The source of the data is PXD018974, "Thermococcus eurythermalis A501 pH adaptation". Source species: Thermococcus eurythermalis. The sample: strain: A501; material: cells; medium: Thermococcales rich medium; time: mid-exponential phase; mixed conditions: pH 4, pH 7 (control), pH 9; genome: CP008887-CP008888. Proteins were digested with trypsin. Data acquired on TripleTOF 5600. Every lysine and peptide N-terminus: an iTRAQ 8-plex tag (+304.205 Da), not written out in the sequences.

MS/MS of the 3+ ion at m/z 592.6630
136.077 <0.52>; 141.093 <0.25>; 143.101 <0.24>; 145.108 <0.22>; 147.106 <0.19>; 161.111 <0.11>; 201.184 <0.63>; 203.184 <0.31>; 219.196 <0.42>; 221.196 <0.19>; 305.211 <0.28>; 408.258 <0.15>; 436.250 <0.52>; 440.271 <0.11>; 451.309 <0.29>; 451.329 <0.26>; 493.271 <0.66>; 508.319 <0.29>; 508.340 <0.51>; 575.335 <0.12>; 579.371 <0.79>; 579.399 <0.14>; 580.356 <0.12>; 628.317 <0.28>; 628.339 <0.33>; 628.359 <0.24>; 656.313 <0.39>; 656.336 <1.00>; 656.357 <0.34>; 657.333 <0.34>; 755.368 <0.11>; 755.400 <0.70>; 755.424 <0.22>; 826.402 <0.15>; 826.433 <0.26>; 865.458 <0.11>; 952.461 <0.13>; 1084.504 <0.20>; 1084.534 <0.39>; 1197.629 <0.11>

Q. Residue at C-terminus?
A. Lysine, symbol K.

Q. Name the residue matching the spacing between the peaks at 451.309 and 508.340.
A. A gap of 57.031 fits glycine (G), residue mass 57.021.

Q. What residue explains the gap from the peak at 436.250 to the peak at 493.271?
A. The residue mass of glycine (G) is 57.021, which matches the gap of 57.021.

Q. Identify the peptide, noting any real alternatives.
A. MGYVAGSNIAGK [99%]

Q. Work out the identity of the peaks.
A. 656.336 is b3 | 579.371 is y3 | 755.400 is b4 | 493.271 is b2 | 436.250 is b1 | 136.077 is immonium Y | 508.340 is y2 | 1084.534 is b8 | 657.333 is b3 isotope | 628.339 is a3 | 451.309 is y1 | 305.211 is cleaved tag | 826.433 is b5 | 408.258 is a1 | 952.461 is b7-H2O | 865.458 is b6-H2O | 1197.629 is b9

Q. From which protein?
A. CoA-disulfide reductase (TEU_06045, A0A097QTW0), residues 303 to 314.

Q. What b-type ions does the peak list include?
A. b1, b2, b3, b4, b5, b8 and b9.

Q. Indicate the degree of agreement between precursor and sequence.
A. Taking 592.6693 as the calculated m/z, the error equals -10.7 ppm.

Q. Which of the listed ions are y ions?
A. y1, y2 and y3.